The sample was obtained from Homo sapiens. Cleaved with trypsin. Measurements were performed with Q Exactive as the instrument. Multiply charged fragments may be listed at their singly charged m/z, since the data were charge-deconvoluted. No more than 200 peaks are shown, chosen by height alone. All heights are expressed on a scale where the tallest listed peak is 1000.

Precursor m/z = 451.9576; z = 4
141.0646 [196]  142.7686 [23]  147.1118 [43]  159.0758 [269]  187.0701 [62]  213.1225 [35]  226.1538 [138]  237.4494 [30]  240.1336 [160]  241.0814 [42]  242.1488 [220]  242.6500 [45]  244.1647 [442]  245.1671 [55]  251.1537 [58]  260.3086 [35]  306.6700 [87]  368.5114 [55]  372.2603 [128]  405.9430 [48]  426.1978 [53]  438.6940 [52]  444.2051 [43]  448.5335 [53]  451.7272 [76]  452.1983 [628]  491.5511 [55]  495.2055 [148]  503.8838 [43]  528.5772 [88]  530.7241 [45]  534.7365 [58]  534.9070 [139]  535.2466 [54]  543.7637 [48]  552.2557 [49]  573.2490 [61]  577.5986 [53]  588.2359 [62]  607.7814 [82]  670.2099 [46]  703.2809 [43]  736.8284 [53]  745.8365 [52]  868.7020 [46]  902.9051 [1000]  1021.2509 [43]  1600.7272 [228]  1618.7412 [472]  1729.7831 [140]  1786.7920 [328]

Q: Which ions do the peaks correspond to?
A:
147.1118	y_1 +K
244.1647	y_2 +P
372.2603	y_3 +K
251.1537	y_4^2 +E
552.2557	y_9^2
368.5114	y_9^3
745.8365	y_12^2 +EEE
1618.7412	y_13 +K
187.0701	b_2 +GE
444.2051	b_4 +KE
573.2490	b_5 +E
530.7241	b_9^2
588.2359	b_10^2 +D
226.1538	y_2-18
242.1488	y_4-18^2
306.6700	y_5-18^2
607.7814	y_10-18^2
736.8284	y_12-18^2
1600.7272	y_13-18
1729.7831	y_14-18
426.1978	b_4-18
159.0758	a_2
902.9051	p^2
242.6500	y_4-18^2 M+1
245.1671	y_2 M+1

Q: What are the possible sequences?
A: {"GEKEEEDKDDEEKPK": "99%"}

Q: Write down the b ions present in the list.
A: b2, b4, b5, b9 and b10.

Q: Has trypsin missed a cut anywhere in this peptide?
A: Cleavage was missed after K3 and K8, for a total of 2.

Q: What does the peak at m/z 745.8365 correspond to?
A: Peak m/z 745.8365 -> y_12^2: the last 12 residues (EEEDKDDEEKPK), charge 2+.

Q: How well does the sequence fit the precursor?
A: A theoretical m/z of 451.9575 puts the error at +0.1 ppm.